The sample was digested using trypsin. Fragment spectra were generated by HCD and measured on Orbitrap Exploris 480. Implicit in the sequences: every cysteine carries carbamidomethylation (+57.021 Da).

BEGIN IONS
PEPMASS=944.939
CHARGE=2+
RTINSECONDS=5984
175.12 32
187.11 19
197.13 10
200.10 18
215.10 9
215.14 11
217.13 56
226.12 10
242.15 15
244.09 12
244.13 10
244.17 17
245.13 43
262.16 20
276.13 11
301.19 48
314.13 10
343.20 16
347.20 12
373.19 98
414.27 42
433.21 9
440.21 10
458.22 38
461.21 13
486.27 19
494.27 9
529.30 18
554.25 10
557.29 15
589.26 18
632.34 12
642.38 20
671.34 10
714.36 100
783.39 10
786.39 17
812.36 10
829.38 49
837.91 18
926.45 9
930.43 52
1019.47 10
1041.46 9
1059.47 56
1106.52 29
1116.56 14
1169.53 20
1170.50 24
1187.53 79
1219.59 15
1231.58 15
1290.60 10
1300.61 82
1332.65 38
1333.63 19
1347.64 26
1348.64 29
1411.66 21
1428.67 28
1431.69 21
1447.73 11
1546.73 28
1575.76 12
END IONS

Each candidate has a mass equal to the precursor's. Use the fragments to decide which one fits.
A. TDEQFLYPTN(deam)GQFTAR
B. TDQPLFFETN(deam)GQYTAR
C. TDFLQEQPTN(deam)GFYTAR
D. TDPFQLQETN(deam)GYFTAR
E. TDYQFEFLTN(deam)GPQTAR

Which one? D, TDPFQLQETN(deam)GYFTAR.

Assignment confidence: secure
Fragment annotation: y1 = 175.12; y3 = 347.20; y4 = 494.27; y6 = 714.36; y7 = 829.38; y8 = 930.43; y9 = 1059.47; y10 = 1187.53; y11 = 1300.61; y12 = 1428.67; y13 = 1575.76; b3 = 314.13; b4 = 461.21; b5 = 589.26; y7-NH3 = 812.36; y9-H2O = 1041.46; y10-H2O = 1169.53; y10-NH3 = 1170.50; y12-NH3 = 1411.66; a4 = 433.21; PF-CO internal = 217.13; QL internal = 242.15; PF internal = 245.13; FQ internal = 276.13; PFQ internal = 373.19